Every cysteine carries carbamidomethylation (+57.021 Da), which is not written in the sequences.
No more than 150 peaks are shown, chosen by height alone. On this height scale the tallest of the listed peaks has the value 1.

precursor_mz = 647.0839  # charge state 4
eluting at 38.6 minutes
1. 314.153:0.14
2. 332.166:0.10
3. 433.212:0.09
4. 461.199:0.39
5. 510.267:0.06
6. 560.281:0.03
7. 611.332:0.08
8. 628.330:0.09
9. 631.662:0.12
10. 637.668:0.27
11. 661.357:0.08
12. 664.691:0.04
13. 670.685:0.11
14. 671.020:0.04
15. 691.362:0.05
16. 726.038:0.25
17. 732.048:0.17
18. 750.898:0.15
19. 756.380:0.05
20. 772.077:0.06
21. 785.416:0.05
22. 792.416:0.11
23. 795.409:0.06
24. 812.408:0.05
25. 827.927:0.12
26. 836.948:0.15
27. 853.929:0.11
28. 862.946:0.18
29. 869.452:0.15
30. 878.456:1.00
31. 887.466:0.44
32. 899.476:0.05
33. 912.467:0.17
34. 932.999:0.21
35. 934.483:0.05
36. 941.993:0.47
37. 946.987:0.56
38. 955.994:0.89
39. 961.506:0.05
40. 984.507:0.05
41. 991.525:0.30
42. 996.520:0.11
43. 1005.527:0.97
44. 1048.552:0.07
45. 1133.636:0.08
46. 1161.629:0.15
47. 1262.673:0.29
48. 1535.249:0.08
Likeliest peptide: SVLDRLNYSLTHTTATHVPSFEP (0.90)
Precursor error: +5.5 ppm; Backbone bonds with an ion: 10 of 22; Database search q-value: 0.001; Neutral mass: 2584.306 Da
Fragment annotation: b16-H2O^2 (878.456), b18^2 (1005.527), b17^2 (955.994), b17-H2O^2 (946.987), b16^2 (887.466), y4-H2O (461.199), b11 (1262.673), b17^3 (637.668), b20^3 (732.048), b15^2 (836.948), b10 (1161.629), b13^2 (750.898), b15-H2O^2 (827.927), b18-H2O^2 (996.520), b18^3 (670.685), b14-H2O^2 (792.416), a10 (1133.636), b9 (1048.552), b12-H2O^2 (691.362), b8 (961.506), y7 (812.408), b18^3 iso1 (671.020)

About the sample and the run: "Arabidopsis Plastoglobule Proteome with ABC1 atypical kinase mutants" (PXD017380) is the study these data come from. Material from Arabidopsis thaliana was analysed. Experimental condition: strain: Col-0; time: 2.5 weeks growth; medium: soil, 16 hour photoperiod. Protein digestion was performed with trypsin. The mass spectrometer was Q Exactive.